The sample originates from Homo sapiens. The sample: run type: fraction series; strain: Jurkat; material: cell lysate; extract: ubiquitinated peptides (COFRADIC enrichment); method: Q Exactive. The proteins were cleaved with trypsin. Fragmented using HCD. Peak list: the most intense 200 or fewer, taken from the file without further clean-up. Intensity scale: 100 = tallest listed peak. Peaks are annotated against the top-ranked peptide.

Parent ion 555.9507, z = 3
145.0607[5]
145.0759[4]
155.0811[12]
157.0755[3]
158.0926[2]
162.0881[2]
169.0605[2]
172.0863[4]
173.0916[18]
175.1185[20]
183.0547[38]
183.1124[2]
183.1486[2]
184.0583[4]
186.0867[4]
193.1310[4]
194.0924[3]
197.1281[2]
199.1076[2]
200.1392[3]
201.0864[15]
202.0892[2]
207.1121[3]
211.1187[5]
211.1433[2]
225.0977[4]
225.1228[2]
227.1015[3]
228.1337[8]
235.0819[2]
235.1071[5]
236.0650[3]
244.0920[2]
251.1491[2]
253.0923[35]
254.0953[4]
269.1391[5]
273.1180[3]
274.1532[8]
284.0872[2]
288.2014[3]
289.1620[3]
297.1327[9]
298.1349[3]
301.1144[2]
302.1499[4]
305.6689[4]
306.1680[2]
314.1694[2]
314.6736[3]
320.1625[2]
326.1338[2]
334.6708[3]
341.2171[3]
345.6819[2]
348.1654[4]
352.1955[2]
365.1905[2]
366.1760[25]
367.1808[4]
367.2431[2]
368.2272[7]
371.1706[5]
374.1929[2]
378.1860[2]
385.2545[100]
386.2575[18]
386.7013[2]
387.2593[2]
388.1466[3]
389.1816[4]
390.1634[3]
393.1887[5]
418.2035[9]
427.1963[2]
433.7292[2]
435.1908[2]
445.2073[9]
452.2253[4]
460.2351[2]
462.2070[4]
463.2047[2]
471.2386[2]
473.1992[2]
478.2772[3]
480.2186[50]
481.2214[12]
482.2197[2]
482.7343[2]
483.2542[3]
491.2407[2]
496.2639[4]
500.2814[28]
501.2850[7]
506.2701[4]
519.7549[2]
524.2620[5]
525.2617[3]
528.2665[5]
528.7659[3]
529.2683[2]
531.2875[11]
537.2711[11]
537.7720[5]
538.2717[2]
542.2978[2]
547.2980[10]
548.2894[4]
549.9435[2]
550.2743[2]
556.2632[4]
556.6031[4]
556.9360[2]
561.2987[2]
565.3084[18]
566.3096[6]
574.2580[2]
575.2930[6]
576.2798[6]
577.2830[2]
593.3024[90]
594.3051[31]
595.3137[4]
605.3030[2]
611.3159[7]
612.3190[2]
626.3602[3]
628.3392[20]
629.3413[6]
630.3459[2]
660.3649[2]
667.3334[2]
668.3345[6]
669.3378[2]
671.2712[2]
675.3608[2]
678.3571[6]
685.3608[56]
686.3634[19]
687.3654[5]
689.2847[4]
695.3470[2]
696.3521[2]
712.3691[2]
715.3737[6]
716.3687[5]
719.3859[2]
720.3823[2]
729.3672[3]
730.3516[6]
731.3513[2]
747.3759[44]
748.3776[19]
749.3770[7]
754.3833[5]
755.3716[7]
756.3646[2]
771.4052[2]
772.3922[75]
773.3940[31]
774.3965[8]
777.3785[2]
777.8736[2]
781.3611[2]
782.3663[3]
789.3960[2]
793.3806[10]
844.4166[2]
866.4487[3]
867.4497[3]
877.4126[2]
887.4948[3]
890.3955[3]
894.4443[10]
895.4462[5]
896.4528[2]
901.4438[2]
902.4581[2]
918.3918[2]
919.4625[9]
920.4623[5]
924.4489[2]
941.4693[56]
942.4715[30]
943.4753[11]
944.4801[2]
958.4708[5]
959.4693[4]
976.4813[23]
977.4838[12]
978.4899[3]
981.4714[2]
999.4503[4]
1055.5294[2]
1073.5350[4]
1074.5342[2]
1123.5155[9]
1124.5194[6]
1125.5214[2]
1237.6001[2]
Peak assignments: 175.1185 -> y_1 +R; 288.2014 -> y_2 +L; 385.2545 -> y_3 +P; 193.1310 -> y_3++; 500.2814 -> y_4 +N(deam); 628.3392 -> y_5 +Q; 314.6736 -> y_5++; 685.3608 -> y_6 +G; 772.3922 -> y_7 +S; 386.7013 -> y_7++; 919.4625 -> y_8 +F; 460.2351 -> y_8++; 976.4813 -> y_9 +G; 1073.5350 -> y_10 +P; 537.2711 -> y_10++; 253.0923 -> b_2 +DH; 366.1760 -> b_3 +I; 480.2186 -> b_4 +N; 593.3024 -> b_5 +L; 345.6819 -> b_6++ +P; 747.3759 -> b_7 +G; 374.1929 -> b_7++; 894.4443 -> b_8 +F; 981.4714 -> b_9 +S; 491.2407 -> b_9++; 519.7549 -> b_10++ +G; 158.0926 -> y_1-NH3; 367.2431 -> y_3-H2O; 368.2272 -> y_3-NH3; 483.2542 -> y_4-NH3; 611.3159 -> y_5-NH3; 668.3345 -> y_6-NH3; 334.6708 -> y_6-NH3++; 754.3833 -> y_7-H2O; 755.3716 -> y_7-NH3; 378.1860 -> y_7-NH3++; 901.4438 -> y_8-H2O; 958.4708 -> y_9-H2O; 1055.5294 -> y_10-H2O; 528.2665 -> y_10-H2O++; 235.0819 -> b_2-H2O; 348.1654 -> b_3-H2O; 462.2070 -> b_4-H2O; 575.2930 -> b_5-H2O; 576.2798 -> b_5-NH3; 729.3672 -> b_7-H2O; 730.3516 -> b_7-NH3; 365.1905 -> b_7-H2O++; 877.4126 -> b_8-NH3; 225.0977 -> a_2; 452.2253 -> a_4; 565.3084 -> a_5; 719.3859 -> a_7; 866.4487 -> a_8; 549.9435 -> precursor-H2O+++; 550.2743 -> precursor-NH3+++; 145.0607 -> int(SG); 155.0811 -> int(PG); 183.1486 -> int(LP-CO); 186.0867 -> int(GQ); 200.1392 -> int(IN-CO); 207.1121 -> int(FS-CO); 211.1433 -> int(LP); 228.1337 -> int(IN); 235.1071 -> int(FS); 244.0920 -> int(QN(deam)); 251.1491 -> int(HI); 273.1180 -> int(SGQ); 301.1144 -> int(GQN(deam)); 302.1499 -> int(PGF); 341.2171 -> int(INL); 388.1466 -> int(SGQN(deam)); 389.1816 -> int(PGFS); 478.2772 -> int(HINL); 574.2580 -> int(PGFSGQ); 254.0953 -> b_2 M+1; 367.1808 -> b_3 M+1; 386.2575 -> y_3 M+1; 387.2593 -> y_3 M+2; 481.2214 -> b_4 M+1; 501.2850 -> y_4 M+1; 528.7659 -> y_10-H2O++ M+1; 529.2683 -> y_10-H2O++ M+2; 537.7720 -> y_10++ M+1; 538.2717 -> y_10++ M+2; 566.3096 -> a_5 M+1; 577.2830 -> b_5-NH3 M+1; 594.3051 -> b_5 M+1; 595.3137 -> b_5 M+2; 612.3190 -> y_5-NH3 M+1; 629.3413 -> y_5 M+1; 630.3459 -> y_5 M+2; 669.3378 -> y_6-NH3 M+1; 686.3634 -> y_6 M+1; 687.3654 -> y_6 M+2; 731.3513 -> b_7-NH3 M+1; 748.3776 -> b_7 M+1; 749.3770 -> b_7 M+2; 773.3940 -> y_7 M+1; 774.3965 -> y_7 M+2; 867.4497 -> a_8 M+1; 895.4462 -> b_8 M+1; 896.4528 -> b_8 M+2; 920.4623 -> y_8 M+1; 959.4693 -> y_9-H2O M+1; 977.4838 -> y_9 M+1; 978.4899 -> y_9 M+2; 1074.5342 -> y_10 M+1
Hits:
1. DHINLPGFSGQN(deam)PLR (0.99)
PTMs: deamidation on N12
Formula: C73H112N22O23
Monoisotopic mass: 1664.8271 Da
Precursor error: +1.9 ppm
Matched intensity: 70%
Bond coverage: 13 of 14
Source protein: Purine nucleoside phosphorylase (PNP, P00491)
Position in protein: 134-148
Organism: Homo sapiens
Precursor neutral mass: 1664.830 Da